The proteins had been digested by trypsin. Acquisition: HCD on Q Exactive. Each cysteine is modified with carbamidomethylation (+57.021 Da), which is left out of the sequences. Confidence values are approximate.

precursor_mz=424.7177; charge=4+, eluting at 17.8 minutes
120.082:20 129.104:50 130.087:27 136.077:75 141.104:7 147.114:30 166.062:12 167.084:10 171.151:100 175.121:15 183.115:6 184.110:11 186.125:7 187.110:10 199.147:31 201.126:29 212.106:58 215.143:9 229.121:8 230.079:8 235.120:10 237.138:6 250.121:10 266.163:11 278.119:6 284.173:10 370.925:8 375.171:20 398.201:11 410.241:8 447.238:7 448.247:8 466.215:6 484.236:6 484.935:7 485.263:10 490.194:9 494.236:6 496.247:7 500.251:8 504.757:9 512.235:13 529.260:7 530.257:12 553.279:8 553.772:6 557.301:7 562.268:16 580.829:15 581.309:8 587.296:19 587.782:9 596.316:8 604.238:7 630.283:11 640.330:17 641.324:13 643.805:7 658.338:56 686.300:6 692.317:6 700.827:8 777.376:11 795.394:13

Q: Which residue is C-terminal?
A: K (lysine).

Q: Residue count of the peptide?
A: 14 residues.

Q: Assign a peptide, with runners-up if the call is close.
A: VVPNYDNVHPNYHK
Confidence in the match: 99%

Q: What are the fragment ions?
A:
- y1, 147.11
- y2, 284.17
- y3, 447.24
- y5, 658.34
- y6, 795.39
- y6^2+, 398.20
- y8^2+, 504.76
- y9^2+, 562.27
- y10^2+, 643.81
- y11^2+, 700.83
- b2, 199.15
- b4, 410.24
- y1-18, 129.10
- y1-17, 130.09
- y2-18, 266.16
- y8-17^2+, 496.25
- y11-17^2+, 692.32
- a2, 171.15
- int. PN-28, 184.11
- int. PN, 212.11
- int. DN, 230.08
- int. HP, 235.12
- int. VH, 237.14
- int. PNY, 375.17
- int. PNYD, 490.19
- int. PNYDN, 604.24
- imm Y, 136.08

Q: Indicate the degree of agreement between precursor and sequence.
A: A theoretical m/z of 424.7114 puts the error at +14.8 ppm.

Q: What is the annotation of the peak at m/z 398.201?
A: The ion y6^2+ gives the peak at m/z 398.201; it corresponds to the last 6 residues (HPNYHK), charge 2+.

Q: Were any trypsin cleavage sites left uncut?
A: No site was missed.

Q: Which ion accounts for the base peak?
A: For m/z 171.151, the assignment is a2: the first 2 residues (VV), charge 1+, minus CO.